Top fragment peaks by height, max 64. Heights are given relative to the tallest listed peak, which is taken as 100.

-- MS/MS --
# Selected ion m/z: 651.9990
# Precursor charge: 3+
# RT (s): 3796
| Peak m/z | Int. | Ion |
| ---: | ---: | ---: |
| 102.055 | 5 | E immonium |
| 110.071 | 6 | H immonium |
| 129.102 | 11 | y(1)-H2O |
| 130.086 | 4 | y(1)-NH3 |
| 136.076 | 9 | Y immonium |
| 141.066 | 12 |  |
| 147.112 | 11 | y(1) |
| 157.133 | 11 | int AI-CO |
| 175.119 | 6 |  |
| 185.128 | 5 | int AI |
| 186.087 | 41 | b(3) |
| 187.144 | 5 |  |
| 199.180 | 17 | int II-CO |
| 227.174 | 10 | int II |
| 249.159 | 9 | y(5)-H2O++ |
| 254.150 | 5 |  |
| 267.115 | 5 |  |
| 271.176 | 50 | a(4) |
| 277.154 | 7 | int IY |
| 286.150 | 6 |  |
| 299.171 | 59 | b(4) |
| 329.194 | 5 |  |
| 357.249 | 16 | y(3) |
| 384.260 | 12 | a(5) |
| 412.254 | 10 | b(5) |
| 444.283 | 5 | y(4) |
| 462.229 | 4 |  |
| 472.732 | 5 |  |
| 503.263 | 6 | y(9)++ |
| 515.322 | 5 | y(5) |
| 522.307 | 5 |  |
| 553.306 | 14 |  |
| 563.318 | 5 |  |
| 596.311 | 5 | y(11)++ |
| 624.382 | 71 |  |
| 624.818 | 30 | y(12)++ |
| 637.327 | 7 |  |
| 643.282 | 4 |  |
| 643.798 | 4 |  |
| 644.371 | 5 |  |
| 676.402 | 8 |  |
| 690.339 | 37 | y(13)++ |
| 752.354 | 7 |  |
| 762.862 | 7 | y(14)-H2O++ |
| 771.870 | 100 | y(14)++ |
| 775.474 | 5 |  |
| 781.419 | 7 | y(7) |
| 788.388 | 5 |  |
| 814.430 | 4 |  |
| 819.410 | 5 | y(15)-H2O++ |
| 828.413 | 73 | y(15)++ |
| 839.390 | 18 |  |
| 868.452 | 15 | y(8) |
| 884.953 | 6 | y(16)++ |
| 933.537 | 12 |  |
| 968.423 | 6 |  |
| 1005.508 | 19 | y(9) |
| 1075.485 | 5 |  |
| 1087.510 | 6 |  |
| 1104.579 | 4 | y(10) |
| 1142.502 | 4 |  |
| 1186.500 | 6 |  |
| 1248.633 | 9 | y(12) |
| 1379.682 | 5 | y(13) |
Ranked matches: {"GGAIIYMGSVHSHEASPLK": 0.99}
Mods: none; Chemical formula: C86H136N24O26S; Bond coverage: 14 of 18; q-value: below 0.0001; Measured neutral mass: 1952.975 Da; Order not fixed by the main ion series: G1-A3, H13-E14, P17-L18
Likely co-fragmented peptide: LGKVEGTESSESDDFSLR, charge 3, m/z 652.64; its peaks: 175.119 (y(1)), 637.327 (y(5)), 752.354 (y(6)), 814.430 (b(8)), 839.390 (y(7))

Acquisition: The protein sample was treated with trypsin for digestion. The peptide ions were fragmented by HCD; the mass spectrometer was Orbitrap Exploris 480.